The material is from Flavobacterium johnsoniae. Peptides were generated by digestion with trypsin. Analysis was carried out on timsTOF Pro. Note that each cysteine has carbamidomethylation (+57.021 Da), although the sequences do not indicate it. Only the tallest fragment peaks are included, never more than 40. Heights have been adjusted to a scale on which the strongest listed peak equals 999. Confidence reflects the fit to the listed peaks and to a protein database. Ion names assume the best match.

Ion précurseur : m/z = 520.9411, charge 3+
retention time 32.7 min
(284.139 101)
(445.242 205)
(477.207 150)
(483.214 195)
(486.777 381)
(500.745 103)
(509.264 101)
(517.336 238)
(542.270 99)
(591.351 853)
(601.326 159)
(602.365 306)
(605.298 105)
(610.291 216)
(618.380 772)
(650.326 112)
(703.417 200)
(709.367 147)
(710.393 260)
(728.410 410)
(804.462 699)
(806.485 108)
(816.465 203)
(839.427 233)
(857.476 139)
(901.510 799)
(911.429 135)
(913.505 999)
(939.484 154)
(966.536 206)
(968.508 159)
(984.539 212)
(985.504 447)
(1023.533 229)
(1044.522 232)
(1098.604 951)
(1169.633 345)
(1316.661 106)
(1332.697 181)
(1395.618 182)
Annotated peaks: 445.24: int(PSFL); 591.35: y_5; 710.39: y_6-H2O; 728.41: y_6; 985.50: y_8; 1098.60: y_9; 1169.63: y_10; 1332.70: y_11
Matches:
1. VEYAIEQHPSFLK (almost certain, 99%)
Modified residues: none
Formula: C73H109N17O21
Bond coverage: 6 of 12
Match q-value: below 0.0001
Residues whose order the peaks leave open: V1-E2, E6-Q7, P9-K13